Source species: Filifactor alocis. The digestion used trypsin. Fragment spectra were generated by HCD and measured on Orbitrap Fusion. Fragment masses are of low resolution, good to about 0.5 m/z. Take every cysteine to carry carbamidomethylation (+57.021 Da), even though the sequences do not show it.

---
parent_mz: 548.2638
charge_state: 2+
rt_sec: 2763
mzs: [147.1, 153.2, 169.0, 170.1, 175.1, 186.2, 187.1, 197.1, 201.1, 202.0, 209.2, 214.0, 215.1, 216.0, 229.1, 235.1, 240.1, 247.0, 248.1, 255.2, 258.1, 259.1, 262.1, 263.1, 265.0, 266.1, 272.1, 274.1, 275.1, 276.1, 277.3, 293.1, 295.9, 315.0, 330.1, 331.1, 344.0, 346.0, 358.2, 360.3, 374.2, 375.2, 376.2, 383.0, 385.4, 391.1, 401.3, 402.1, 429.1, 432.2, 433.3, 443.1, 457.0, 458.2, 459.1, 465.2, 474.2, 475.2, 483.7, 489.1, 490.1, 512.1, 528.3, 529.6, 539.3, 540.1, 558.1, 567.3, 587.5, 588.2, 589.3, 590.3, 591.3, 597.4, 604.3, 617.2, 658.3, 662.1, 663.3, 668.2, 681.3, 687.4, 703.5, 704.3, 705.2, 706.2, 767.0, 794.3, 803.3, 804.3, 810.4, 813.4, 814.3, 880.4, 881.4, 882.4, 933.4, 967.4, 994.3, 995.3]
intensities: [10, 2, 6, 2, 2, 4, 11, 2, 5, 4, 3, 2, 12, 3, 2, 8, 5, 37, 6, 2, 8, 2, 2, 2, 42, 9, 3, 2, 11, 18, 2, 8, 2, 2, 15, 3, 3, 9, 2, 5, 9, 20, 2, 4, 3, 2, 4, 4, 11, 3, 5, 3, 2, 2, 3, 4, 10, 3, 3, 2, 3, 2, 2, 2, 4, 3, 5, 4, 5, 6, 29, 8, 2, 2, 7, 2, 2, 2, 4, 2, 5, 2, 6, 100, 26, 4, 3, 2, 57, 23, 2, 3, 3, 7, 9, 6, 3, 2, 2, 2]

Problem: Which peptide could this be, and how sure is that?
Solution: EYVDDVVEK (prob. 99%)

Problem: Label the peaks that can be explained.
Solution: 147.1 = y1, 276.1 = y2, 375.2 = y3, 474.2 = y4, 589.3 = y5, 704.3 = y6, 803.3 = y7, 293.1 = b2, 258.1 = y2-H2O, 275.1 = b2-H2O, 374.2 = b3-H2O, 489.1 = b4-H2O, 604.3 = b5-H2O, 265.0 = a2, 376.2 = y3 iso1, 475.2 = y4 iso1, 590.3 = y5 iso1, 705.2 = y6 iso1, 804.3 = y7 iso1